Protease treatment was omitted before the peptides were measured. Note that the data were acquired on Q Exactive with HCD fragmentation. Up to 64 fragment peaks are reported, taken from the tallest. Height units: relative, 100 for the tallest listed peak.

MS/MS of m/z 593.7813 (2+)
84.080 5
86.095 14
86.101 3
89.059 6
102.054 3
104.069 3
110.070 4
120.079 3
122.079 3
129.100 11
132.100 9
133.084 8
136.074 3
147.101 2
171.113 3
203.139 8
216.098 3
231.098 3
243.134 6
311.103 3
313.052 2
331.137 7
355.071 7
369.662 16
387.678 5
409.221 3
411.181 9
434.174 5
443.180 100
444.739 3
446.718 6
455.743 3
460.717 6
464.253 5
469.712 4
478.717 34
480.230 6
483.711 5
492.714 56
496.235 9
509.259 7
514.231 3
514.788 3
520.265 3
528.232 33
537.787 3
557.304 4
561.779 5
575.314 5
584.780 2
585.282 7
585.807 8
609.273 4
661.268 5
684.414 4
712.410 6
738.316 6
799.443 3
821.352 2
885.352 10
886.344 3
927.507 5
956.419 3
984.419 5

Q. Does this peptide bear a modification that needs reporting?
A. Yes. The peptide carries the following: oxidation on M7.

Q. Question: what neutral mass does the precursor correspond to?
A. 1185.548 Da, calculated as (m/z − 1.00728) × 2.

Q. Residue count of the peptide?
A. Peptide length = 10 residues.

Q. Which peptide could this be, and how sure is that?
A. REGHEEM[Oxidation]VAL
Confidence in the match: 0.99

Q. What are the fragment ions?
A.
443.18: b_7^2
492.71: b_8^2
528.23: b_9^2
369.66: b_6^2
86.10: imm L/I
885.35: b_7
132.10: y_1
203.14: y_2
738.32: b_6
480.23: b_4
483.71: b_8-H2O^2
561.78: p-CH4SO^2
984.42: b_8
434.17: b_7-H2O^2
110.07: imm H
609.27: b_5
171.11: int VA
956.42: a_8
102.05: imm E
584.78: p-H2O^2
821.35: b_7-CH4SO